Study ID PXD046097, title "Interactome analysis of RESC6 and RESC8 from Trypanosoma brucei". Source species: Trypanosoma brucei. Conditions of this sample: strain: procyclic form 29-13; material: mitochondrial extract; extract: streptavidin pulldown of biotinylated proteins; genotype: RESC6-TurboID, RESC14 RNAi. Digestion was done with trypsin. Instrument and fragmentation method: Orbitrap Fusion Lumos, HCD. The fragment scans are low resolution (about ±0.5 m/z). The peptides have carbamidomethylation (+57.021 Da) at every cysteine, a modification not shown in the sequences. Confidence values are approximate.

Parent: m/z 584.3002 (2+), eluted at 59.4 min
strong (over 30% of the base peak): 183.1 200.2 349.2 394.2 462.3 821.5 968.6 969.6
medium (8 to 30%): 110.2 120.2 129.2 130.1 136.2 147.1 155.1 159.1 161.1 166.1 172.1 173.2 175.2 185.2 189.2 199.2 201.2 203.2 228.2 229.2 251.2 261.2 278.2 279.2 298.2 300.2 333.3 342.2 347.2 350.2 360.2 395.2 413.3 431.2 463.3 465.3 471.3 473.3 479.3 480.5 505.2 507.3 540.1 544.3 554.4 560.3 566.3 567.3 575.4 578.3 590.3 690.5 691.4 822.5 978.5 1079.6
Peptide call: AQFMDIIAMK, 99%
Modified residues: none | Mass error: +2.6 ppm | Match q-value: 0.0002 | Protein match: 73 kDa paraflagellar rod protein (PFRC, Q26789) | Residues: 101-110 | Neutral mass: 1166.586 Da
Assignments: {"200.2": "b2", "183.1": "b2-17", "968.6": "y8", "349.2": "y3", "821.5": "y7", "969.6": "y8+i", "462.3": "y4", "690.5": "y6", "575.4": "y5", "147.1": "y1", "278.2": "y2", "120.2": "imm. F", "129.2": "y1-18", "347.2": "b3", "822.5": "y7+i", "1079.6": "y9-17", "463.3": "y4+i", "172.1": "a2", "350.2": "y3+i", "261.2": "y2-17"}